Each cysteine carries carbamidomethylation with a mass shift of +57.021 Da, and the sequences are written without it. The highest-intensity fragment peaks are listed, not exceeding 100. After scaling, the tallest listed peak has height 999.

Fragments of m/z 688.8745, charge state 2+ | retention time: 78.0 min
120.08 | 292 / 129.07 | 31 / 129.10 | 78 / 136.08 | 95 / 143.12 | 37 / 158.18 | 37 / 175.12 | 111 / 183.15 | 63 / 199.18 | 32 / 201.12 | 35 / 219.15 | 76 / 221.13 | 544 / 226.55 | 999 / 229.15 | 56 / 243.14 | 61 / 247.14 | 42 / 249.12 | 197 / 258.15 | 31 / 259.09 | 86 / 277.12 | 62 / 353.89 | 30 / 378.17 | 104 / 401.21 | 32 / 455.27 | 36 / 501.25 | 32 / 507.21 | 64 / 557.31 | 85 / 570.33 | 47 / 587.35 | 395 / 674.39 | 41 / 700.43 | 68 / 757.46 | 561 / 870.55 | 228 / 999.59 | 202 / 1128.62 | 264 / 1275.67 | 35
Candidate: TFEELGLPTTIR - 0.99
Monoisotopic mass: 1375.7347 Da
Bonds covered: 7 of 11
From protein: Type IV pili twitching motility protein PilT (CBS1_02170, A0AAE5XAE6)
Order taken from the database: T1-F2, P8-I11
Marked peaks:
y7 757.46
a2 221.13
y5 587.35
immonium F 120.08
y10 1128.62
y8 870.55
y9 999.59
b2 249.12
y1 175.12
b3 378.17
internal EE 259.09
y6 700.43
b4 507.21
internal FE 277.12
internal EL 243.14

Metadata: Sample: Fervidobacterium changbaicum. Sample conditions: strain: CBS-1; genome: CP026721. Enzyme: trypsin. Data were collected on Orbitrap Exploris 480.